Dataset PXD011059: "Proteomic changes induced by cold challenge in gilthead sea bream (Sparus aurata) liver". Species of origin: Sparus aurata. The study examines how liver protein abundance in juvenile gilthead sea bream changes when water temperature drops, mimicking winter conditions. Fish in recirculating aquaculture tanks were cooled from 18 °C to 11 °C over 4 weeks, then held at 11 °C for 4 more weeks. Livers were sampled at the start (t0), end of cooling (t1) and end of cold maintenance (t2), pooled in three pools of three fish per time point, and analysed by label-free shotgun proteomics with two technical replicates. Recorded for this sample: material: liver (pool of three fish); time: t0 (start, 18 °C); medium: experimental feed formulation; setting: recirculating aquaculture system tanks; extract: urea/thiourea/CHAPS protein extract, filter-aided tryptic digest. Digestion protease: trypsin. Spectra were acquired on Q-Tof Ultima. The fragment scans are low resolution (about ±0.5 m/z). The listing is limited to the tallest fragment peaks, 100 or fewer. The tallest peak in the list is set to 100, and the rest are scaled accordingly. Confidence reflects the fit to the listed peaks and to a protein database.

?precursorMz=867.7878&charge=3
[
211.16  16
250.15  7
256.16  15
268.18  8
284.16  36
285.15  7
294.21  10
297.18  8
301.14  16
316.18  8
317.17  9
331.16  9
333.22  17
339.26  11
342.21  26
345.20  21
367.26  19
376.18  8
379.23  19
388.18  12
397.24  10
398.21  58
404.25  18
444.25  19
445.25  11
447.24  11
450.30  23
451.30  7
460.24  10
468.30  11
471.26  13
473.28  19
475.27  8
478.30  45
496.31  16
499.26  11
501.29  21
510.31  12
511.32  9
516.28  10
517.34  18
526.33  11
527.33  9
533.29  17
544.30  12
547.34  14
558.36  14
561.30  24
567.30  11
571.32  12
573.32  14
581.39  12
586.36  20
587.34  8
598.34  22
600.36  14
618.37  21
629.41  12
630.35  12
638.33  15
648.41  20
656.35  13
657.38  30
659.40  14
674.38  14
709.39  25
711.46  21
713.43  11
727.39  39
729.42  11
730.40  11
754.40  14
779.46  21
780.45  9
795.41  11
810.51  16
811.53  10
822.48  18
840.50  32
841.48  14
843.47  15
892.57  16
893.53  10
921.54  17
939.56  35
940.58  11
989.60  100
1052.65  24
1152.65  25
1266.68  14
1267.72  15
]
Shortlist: {"EPIGVC(+57.02)AIVIPWNYPLMMLAWK": "75%", "EPLGVC(+57.02)AIVIPWNYPLMMLAWK": "20%"}
Assignments, assuming the first:
333.22,y2
404.25,y3
517.34,y4
648.41,y5
779.46,y6
892.57,y7
989.60,y8
1152.65,y9
1266.68,y10
397.24,b4
496.31,b5
656.35,b6
727.39,b7
840.50,b8
939.56,b9
1052.65,b10
316.18,y2-NH3
630.35,y5-H2O
379.23,b4-H2O
478.30,b5-H2O
638.33,b6-H2O
709.39,b7-H2O
822.48,b8-H2O
921.54,b9-H2O
468.30,a5
780.45,y6 iso1
841.48,b8 iso1
893.53,y7 iso1
940.58,b9 iso1